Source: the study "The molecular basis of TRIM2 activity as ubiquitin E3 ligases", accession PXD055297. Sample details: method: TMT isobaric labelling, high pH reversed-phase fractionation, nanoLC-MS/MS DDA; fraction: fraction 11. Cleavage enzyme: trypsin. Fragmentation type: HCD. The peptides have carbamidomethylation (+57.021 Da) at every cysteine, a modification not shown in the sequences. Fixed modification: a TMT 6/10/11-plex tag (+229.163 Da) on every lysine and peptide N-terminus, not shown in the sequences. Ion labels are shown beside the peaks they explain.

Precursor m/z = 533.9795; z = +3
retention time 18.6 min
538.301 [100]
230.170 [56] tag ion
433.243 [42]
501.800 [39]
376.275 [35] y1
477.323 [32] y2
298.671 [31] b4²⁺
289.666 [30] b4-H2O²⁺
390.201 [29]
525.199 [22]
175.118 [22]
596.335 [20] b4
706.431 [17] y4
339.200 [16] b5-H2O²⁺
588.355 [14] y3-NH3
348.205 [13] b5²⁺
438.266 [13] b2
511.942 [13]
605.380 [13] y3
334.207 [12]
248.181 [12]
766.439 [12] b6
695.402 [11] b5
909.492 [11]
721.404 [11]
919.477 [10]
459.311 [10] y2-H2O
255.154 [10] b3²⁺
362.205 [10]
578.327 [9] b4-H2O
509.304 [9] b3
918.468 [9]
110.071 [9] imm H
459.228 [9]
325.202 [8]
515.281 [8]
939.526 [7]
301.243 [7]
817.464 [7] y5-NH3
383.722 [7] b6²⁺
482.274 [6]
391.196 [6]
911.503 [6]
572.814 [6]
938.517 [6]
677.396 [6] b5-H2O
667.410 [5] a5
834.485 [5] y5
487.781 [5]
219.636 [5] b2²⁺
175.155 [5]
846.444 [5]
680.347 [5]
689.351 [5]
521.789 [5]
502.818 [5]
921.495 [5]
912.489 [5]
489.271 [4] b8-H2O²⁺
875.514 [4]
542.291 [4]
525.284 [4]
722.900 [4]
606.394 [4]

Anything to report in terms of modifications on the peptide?
No, nothing to report.

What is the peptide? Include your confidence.
1. AHASVAQTQTK	very high